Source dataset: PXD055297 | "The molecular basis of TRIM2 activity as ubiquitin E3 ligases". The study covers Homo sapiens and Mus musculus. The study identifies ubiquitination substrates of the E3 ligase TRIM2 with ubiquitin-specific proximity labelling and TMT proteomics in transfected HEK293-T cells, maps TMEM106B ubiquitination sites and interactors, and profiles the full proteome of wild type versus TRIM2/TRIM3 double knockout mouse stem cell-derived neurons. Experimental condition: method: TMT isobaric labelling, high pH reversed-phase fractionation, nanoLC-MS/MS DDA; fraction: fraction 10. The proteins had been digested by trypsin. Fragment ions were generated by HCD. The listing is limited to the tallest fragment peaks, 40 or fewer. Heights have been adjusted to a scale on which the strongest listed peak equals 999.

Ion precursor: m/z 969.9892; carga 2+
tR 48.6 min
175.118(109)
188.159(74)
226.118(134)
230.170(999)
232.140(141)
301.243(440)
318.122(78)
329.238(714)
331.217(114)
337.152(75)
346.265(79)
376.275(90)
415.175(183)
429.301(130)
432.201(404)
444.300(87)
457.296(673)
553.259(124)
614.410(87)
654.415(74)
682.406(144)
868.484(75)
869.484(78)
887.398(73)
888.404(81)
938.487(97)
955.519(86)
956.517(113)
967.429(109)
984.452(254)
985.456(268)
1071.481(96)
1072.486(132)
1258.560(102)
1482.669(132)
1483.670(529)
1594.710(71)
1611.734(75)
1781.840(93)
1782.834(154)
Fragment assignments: 175.12 [y1+ +R] | 432.20 [y3+ +PC[+57.0215]] | 887.40 [y8+] | 984.45 [y9+ +P] | 1071.48 [y10+ +S] | 1482.67 [y13+ +PQW] | 329.24 [b1+ +[+229.1629]-V] | 457.30 [b2+ +Q] | 682.41 [b4+ +PQ] | 868.48 [b5+ +W] | 955.52 [b6+ +S] | 318.12 [y2-NH3+] | 415.18 [y3-NH3+] | 967.43 [y9-NH3+] | 938.49 [b6-NH3+] | 301.24 [a1+] | 429.30 [a2+] | 654.42 [a4+] | 226.12 [int. QP] | 553.26 [int. PPAGTE] | 230.17 [whole tag] | 869.48 [b5+ iso1] | 888.40 [y8+ iso1] | 985.46 [y9+ iso1]
Peptide: [+229.1629]-VQPQWSPPAGTEPC[+57.0215]R
Certainty: secure
Lower-ranked matches: none found
Chemical formula: C82[13C]4H132N23[15N]O25S | Precursor mass error: +0.9 ppm | Intensity explained: 73% | Backbone bonds with an ion: 8 of 14 | Species: Mus musculus | Precursor neutral mass: 1937.964 Da